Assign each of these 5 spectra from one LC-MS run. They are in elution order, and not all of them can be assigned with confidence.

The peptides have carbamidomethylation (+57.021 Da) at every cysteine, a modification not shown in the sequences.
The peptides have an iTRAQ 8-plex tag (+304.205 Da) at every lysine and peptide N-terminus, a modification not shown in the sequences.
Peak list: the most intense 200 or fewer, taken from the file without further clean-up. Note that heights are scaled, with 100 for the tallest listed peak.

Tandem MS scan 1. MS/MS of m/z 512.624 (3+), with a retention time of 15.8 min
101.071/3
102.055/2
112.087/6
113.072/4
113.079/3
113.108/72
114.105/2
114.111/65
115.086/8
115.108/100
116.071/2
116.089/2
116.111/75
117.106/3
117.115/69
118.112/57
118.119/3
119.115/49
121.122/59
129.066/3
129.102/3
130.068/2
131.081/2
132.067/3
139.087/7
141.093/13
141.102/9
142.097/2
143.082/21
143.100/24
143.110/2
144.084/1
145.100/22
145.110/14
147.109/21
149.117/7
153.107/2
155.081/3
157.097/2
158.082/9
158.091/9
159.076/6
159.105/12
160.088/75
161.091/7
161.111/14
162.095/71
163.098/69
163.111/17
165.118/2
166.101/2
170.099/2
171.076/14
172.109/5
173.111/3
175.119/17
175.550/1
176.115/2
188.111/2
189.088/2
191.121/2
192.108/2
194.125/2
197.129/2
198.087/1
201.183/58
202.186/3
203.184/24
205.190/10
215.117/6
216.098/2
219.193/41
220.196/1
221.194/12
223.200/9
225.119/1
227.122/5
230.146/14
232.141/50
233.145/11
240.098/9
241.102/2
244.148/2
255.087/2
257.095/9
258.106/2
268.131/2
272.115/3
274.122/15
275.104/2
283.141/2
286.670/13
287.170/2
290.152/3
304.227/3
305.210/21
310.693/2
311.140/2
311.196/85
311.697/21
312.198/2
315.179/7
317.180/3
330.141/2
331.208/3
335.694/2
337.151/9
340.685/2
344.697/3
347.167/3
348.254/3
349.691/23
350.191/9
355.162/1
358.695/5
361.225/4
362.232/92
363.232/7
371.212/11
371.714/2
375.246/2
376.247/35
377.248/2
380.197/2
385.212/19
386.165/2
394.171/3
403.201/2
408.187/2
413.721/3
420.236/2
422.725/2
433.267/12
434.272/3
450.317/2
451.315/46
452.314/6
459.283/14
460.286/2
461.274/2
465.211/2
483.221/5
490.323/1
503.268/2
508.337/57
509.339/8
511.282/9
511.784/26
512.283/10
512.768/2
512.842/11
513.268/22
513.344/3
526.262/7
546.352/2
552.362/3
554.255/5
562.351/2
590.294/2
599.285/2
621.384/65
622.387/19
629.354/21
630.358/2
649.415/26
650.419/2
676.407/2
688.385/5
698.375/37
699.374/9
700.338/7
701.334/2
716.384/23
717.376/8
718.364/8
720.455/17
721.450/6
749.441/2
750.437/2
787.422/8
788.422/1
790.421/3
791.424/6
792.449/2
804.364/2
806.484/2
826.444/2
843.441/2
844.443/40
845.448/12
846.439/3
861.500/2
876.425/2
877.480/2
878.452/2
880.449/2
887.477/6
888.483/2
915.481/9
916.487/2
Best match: GPP[Oxidation]GSAGAP[Oxidation]GK (75%)
Measured neutral mass: 1534.850 Da
Ions assigned:
ion	m/z
y1	451.315
y2	508.337
y3	621.384
y3(2+)	311.196
y5	749.441
b1	362.232
b2	459.283
b4	629.354
b5	716.384
b6	787.422
b7	844.443
b8	915.481
b5-H2O	698.375
a5	688.385
GSA-H2O internal	198.087
GSA internal	216.098
P[Oxidation]GS-H2O internal	240.098
P[Oxidation]GS internal	258.106
PP[Oxidation]GS internal	355.162
P[Oxidation]GSAG internal	386.165
PP[Oxidation]GSAG internal	483.221
cleaved tag	305.210
reporter	113.108
reporter	114.105
reporter	114.111
reporter	115.108
reporter	116.111
reporter	117.106
reporter	117.115
reporter	118.112
reporter	118.119
reporter	119.115
reporter	121.122
P[Oxidation]GS-H2O internal iso1	241.102
y3(2+) iso1	311.697
y3(2+) iso2	312.198
b1 iso1	363.232
y1 iso1	452.314
b2 iso1	460.286
y2 iso1	509.339
y3 iso1	622.387
b4 iso1	630.358
b5-H2O iso1	699.374
b6 iso1	788.422
b7 iso1	845.448
b8 iso1	916.487

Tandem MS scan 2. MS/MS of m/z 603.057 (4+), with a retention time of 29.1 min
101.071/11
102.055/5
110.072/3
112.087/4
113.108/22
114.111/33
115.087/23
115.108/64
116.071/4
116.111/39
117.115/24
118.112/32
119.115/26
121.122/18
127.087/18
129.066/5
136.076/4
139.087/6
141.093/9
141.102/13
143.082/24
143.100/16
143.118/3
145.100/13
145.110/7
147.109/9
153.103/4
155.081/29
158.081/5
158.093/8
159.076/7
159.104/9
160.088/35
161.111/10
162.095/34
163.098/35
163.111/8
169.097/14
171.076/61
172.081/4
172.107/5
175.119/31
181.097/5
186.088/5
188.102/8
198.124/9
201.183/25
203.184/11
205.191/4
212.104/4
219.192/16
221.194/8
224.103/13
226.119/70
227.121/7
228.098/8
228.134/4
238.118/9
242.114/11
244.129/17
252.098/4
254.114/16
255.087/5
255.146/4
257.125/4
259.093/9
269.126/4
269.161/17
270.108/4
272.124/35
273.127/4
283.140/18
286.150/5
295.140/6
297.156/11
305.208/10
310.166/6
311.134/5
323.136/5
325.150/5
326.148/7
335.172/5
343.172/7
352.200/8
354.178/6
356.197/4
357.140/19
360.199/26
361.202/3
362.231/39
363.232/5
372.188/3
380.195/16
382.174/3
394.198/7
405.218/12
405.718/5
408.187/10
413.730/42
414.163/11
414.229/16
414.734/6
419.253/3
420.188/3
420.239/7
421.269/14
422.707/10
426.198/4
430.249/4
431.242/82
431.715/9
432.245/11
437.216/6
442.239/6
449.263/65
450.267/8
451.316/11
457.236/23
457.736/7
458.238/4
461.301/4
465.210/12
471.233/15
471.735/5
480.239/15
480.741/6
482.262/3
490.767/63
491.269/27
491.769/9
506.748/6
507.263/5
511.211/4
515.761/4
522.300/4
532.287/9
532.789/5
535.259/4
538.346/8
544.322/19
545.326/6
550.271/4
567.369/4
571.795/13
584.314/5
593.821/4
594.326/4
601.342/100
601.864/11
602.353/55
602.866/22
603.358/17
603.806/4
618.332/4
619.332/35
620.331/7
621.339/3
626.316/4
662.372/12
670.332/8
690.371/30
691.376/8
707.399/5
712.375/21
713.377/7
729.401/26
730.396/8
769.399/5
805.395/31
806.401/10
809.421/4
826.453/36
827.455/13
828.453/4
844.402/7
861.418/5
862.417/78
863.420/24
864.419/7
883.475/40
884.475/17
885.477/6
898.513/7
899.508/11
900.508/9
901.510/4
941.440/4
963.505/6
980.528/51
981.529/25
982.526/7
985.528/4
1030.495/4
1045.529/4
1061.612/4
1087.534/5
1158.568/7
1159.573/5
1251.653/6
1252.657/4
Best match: GSP[Oxidation]GADGPAGAP[Oxidation]GTPGPQGIAGQR (75%)
Measured neutral mass: 2408.199 Da
Ions assigned:
ion	m/z
y1	175.119
y3	360.199
y4	431.242
y5	544.322
y6	601.342
y7	729.401
y8	826.453
y8(2+)	413.730
y9	883.475
y9(2+)	442.239
y10	980.528
y10(2+)	490.767
y13	1251.653
b1	362.231
b2	449.263
b4	619.332
b5	690.371
b6	805.395
b7	862.417
b10	1087.534
b11	1158.568
y1-NH3	158.093
y2-NH3	286.150
y3-NH3	343.172
y6-NH3	584.314
y7-NH3	712.375
y8-NH3	809.421
y8-NH3(2+)	405.218
y10-NH3	963.505
y11-H2O(2+)	532.287
b7-H2O	844.402
a2	421.269
GP-CO internal	127.087
GA internal	129.066
PA-CO internal	141.102
P[Oxidation]G-CO internal	143.082
GP internal	155.081
GT internal	159.076
PA internal	169.097
P[Oxidation]G internal	171.076
QG internal	186.088
PQ-CO internal	198.124
PQ internal	226.119
P[Oxidation]GA internal	242.114
P[Oxidation]GT-H2O internal	254.114
AGQ internal	257.125
DGP internal	270.108
P[Oxidation]GT internal	272.124
GPQ internal	283.140
PAGA internal	297.156
P[Oxidation]GAD internal	357.140
PGPQ internal	380.195
P[Oxidation]GADG internal	414.163
P[Oxidation]GTPG internal	426.198
PGPQG internal	437.216
imm. Q	101.071
imm. R-NH3	112.087
reporter	113.108
reporter	114.111
reporter	115.108
reporter	116.111
reporter	117.115
reporter	118.112
reporter	119.115
reporter	121.122
P[Oxidation]G internal iso1	172.081
PQ internal iso1	227.121
P[Oxidation]GT internal iso1	273.127
y3 iso1	361.202
b1 iso1	363.232
y8-NH3(2+) iso1	405.718
y8(2+) iso1	414.229
y8(2+) iso2	414.734
y4 iso1	432.245
b2 iso1	450.267
y10(2+) iso1	491.269
y10(2+) iso2	491.769
y11-H2O(2+) iso1	532.789
y5 iso1	545.326
b4 iso1	620.331
b4 iso2	621.339
b5 iso1	691.376
y7-NH3 iso1	713.377
b6 iso1	806.401
y8 iso1	827.455
y8 iso2	828.453
b7 iso1	863.420
b7 iso2	864.419
y9 iso1	884.475
y9 iso2	885.477
y10 iso1	981.529
y10 iso2	982.526
b11 iso1	1159.573
y13 iso1	1252.657

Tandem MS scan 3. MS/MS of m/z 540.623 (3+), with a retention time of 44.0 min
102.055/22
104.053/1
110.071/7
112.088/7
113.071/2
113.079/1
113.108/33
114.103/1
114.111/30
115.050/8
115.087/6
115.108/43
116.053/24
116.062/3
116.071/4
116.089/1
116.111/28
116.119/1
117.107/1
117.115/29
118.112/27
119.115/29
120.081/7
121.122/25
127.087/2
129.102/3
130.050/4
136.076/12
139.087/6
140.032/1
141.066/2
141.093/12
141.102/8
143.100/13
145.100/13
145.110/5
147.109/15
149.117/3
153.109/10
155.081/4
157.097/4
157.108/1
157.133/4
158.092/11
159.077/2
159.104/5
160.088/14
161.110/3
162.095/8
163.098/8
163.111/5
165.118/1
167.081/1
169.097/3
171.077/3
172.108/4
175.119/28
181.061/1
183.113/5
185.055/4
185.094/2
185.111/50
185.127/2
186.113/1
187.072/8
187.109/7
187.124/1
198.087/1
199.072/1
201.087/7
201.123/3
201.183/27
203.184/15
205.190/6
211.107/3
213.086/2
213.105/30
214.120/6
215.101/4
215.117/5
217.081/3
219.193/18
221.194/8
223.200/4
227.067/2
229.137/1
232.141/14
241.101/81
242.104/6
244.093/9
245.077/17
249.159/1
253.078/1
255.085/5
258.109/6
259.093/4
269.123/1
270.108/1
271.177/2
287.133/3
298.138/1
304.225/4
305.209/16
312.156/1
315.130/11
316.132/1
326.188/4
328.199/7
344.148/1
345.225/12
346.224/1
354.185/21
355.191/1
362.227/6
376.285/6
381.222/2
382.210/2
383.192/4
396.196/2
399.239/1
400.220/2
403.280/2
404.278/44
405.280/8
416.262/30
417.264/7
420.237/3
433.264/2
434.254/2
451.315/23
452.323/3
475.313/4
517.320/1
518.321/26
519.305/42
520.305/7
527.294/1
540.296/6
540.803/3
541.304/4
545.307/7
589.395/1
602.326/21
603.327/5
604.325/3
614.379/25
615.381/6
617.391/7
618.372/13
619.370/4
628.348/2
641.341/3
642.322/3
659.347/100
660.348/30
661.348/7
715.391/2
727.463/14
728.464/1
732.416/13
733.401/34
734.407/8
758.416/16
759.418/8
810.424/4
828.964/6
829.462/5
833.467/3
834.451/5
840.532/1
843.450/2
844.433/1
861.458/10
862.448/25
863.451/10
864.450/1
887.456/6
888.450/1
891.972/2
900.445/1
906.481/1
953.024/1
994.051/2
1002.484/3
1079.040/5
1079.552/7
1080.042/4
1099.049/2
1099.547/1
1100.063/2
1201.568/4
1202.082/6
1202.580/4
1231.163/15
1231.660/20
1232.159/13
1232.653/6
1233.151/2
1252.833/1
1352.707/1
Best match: VN[Deamidated]VDEVGGEALGR (95%)
Measured neutral mass: 1618.847 Da
Ions assigned:
ion	m/z
y1	175.119
y2	232.141
y3	345.225
y4	416.262
y5	545.307
y6	602.326
y7	659.347
y8	758.416
y9	887.456
y10	1002.484
b1	404.278
b2	519.305
b3	618.372
b4	733.401
b5	862.448
y1-H2O	157.108
y1-NH3	158.092
y2-NH3	215.117
y3-NH3	328.199
y4-NH3	399.239
y5-H2O	527.294
y7-H2O	641.341
y7-NH3	642.322
b4-H2O	715.391
b5-H2O	844.433
a1	376.285
a5	834.451
VGG internal	214.120
GGE internal	244.093
GEA internal	258.109
GGEA internal	315.130
VDE internal	344.148
imm. E	102.055
imm. R-NH3	112.088
reporter	113.108
reporter	114.103
reporter	114.111
reporter	115.108
reporter	116.111
reporter	116.119
reporter	117.107
reporter	117.115
reporter	118.112
reporter	119.115
reporter	121.122
GGEA internal iso1	316.132
b1 iso1	405.280
y4 iso1	417.264
b2 iso1	520.305
y6 iso1	603.327
y6 iso2	604.325
b3 iso1	619.370
y7 iso1	660.348
y7 iso2	661.348
b4 iso1	734.407
y8 iso1	759.418
b5 iso1	863.451
b5 iso2	864.450

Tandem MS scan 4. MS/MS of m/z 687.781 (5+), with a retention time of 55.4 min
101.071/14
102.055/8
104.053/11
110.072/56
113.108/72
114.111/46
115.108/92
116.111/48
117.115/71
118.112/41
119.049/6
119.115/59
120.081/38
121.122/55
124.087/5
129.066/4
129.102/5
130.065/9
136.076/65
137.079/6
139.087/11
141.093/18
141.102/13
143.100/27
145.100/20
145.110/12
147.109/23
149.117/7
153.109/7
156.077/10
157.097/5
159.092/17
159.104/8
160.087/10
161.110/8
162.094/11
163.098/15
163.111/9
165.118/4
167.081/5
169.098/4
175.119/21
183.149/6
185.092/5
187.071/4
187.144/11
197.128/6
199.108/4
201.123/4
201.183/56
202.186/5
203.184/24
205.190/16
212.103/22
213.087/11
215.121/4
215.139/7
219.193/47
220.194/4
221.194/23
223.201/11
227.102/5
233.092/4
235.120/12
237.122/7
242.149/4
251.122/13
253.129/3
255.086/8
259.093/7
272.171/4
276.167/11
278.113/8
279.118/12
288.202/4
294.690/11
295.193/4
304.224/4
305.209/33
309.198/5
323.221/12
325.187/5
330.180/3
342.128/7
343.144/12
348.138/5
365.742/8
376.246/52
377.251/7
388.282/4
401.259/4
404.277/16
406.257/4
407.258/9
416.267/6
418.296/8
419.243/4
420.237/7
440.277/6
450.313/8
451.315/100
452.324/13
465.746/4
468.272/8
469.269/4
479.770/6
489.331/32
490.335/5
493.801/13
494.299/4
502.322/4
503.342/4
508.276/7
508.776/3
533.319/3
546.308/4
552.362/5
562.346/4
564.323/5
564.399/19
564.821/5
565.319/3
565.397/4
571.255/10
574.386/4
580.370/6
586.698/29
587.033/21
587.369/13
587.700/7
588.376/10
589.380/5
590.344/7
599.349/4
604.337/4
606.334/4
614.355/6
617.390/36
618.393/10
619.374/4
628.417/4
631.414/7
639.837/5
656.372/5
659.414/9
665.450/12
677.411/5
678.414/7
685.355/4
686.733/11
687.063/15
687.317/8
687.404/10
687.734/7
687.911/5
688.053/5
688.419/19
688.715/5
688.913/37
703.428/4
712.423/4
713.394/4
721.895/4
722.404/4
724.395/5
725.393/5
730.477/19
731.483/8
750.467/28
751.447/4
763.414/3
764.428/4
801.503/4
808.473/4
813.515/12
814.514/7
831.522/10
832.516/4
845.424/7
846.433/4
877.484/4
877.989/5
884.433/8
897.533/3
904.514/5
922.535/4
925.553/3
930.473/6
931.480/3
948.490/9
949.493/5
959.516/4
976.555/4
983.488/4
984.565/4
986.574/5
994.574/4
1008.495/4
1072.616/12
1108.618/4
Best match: AIQLTYNPDESSKPNMIDAATLK with an M+2 precursor (75%) or AIQLTYN[Deamidated]PDESSKPNMIDAATLK with an M+1 precursor (10%) or AIQLTYNPDESSKPN[Deamidated]MIDAATLK with an M+1 precursor (5%)
Measured neutral mass: 3433.869 Da (M+2 peak)
Ions assigned for the first candidate:
ion	m/z
y1	451.315
y2	564.399
y3	665.450
y6	922.535
b1	376.246
b2	489.331
b3	617.390
b4	730.477
b5	831.522
b6	994.574
b7	1108.618
b5-H2O	813.515
PDE internal	342.128
PNM internal	343.144
PNMID internal	571.255
PDESSK internal	948.490
imm. Q	101.071
imm. E	102.055
imm. M	104.053
imm. Y	136.076
cleaved tag	305.209
reporter	113.108
reporter	114.111
reporter	115.108
reporter	116.111
reporter	117.115
reporter	118.112
reporter	119.115
reporter	121.122
imm. Y iso1	137.079
b1 iso1	377.251
b2 iso1	490.335
y2 iso1	565.397
b3 iso1	618.393
b4 iso1	731.483
b5-H2O iso1	814.514
PDESSK internal iso1	949.493

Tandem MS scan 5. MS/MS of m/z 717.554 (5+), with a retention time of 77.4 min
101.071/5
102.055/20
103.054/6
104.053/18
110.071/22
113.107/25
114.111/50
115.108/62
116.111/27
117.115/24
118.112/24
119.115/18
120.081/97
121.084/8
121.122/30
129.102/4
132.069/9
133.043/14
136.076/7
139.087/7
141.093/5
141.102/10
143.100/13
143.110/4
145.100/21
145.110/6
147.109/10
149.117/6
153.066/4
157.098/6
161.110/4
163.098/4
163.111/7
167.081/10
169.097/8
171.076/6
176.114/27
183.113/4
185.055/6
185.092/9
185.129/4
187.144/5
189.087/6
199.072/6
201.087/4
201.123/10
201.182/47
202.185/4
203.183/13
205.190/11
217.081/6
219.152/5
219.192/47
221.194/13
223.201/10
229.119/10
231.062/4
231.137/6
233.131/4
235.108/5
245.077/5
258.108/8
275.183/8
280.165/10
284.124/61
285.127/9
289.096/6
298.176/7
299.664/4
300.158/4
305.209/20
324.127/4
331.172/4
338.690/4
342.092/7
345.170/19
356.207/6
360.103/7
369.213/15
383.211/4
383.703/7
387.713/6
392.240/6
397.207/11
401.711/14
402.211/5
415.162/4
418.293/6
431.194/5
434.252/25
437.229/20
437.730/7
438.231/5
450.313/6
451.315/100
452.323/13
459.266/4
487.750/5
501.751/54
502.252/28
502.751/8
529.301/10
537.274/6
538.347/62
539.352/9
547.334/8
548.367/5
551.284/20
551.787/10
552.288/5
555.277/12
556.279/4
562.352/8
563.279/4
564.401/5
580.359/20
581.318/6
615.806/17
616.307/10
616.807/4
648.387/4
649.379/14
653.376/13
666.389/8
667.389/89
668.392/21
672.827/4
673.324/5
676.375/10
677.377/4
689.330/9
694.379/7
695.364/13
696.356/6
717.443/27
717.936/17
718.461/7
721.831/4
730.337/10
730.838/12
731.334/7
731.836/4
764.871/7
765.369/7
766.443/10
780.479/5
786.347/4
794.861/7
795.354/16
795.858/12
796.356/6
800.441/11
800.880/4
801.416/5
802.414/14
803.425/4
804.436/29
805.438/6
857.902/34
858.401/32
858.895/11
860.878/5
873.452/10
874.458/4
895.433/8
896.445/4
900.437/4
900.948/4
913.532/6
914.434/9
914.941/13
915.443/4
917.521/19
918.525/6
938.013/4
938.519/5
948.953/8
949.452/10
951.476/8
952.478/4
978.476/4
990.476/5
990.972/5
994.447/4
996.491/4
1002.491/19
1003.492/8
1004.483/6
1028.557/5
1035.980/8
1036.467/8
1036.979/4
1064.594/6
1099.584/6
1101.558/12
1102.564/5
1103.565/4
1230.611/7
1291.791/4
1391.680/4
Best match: SHCIAEVENDEMPADLPSLAADFVESK with an M+1 precursor (75%) or SHCIAEVEN[Deamidated]DEMPADLPSLAADFVESK (10%)
Measured neutral mass: 3582.734 Da (M+1 peak)
Ions assigned for the first candidate:
ion	m/z
y1	451.315
y2	538.347
y3	667.389
y5	913.532
y6	1028.557
y7	1099.584
b1	392.240
b2	529.301
b3	689.330
b3(2+)	345.170
b4	802.414
b4(2+)	401.711
b5	873.452
b5(2+)	437.229
b6	1002.491
b6(2+)	501.751
b7	1101.558
b7(2+)	551.284
b8	1230.611
b8(2+)	615.806
b9(2+)	672.827
b10(2+)	730.337
b11(2+)	794.861
y3-H2O	649.379
b10-NH3(2+)	721.831
b11-NH3(2+)	786.347
precursor(4+)	896.445
AAD internal	258.108
LPS-H2O internal	280.165
PAD internal	284.124
LPS internal	298.176
PSLA internal	369.213
PADL internal	397.207
MPAD internal	415.162
PSLAAD internal	555.277
imm. E	102.055
imm. M	104.053
imm. H	110.071
imm. C(cam)	133.043
cleaved tag	305.209
reporter	113.107
reporter	114.111
reporter	115.108
reporter	116.111
reporter	117.115
reporter	118.112
reporter	119.115
reporter	121.122
PAD internal iso1	285.127
b4(2+) iso1	402.211
b5(2+) iso1	437.730
b5(2+) iso2	438.231
b6(2+) iso1	502.252
b6(2+) iso2	502.751
y2 iso1	539.352
b7(2+) iso1	551.787
b7(2+) iso2	552.288
PSLAAD internal iso1	556.279
b8(2+) iso1	616.307
b8(2+) iso2	616.807
y3 iso1	668.392
b9(2+) iso1	673.324
b10(2+) iso1	730.838
b10(2+) iso2	731.334
b10(2+) iso3	731.836
b4 iso1	803.425
b5 iso1	874.458
b6 iso1	1003.492
b7 iso1	1102.564
b7 iso2	1103.565

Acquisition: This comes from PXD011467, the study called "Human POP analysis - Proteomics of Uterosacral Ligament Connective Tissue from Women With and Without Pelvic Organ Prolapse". The sample comes from Homo sapiens. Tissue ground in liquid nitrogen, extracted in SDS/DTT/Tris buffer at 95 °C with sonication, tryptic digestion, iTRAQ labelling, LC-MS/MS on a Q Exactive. Recorded for this sample: material: uterosacral ligament connective tissue. For digestion, trypsin was used. Run on Q Exactive.